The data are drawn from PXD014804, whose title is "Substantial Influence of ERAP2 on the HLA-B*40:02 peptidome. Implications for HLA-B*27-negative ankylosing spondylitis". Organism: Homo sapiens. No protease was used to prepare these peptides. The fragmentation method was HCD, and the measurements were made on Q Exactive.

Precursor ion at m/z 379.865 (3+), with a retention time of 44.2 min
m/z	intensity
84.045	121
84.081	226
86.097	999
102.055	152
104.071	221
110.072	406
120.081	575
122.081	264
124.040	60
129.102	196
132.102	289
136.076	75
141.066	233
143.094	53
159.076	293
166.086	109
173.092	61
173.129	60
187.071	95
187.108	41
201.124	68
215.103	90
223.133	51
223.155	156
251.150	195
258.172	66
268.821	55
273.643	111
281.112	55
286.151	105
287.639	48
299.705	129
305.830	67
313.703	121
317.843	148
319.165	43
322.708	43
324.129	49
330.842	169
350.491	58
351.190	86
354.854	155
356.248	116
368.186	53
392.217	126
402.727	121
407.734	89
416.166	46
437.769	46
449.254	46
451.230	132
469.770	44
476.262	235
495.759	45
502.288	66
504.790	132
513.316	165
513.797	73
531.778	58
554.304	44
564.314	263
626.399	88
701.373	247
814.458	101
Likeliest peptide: GEHLHIREF
How sure: 0.99
Modified residues: none | Formula: C51H76N16O14 | Share of listed intensity explained: 52% | Backbone bonds with an ion: 6 of 8 | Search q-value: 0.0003 | Protein's organism: Homo sapiens | Measured neutral mass: 1136.573 Da | Order not fixed by the main ion series: G1-E2, R7-E8
Annotated peaks: imm E-H2O = 84.045; imm L/I = 86.097; imm E = 102.055; imm H = 110.072; imm F = 120.081; a(2) = 159.076; y(1) = 166.086; b(2) = 187.071; internal-HL-CO = 223.155; internal-HL = 251.150; internal-RE = 286.151; b(5)(2+) = 287.639; y(7)(3+) = 317.843; b(3) = 324.129; y(5)(2+) = 351.190; y(6)(2+) = 407.734; y(3) = 451.230; y(7)(2+) = 476.262; y(8)-H2O(2+) = 531.778; y(4) = 564.314; y(5) = 701.373; y(6) = 814.458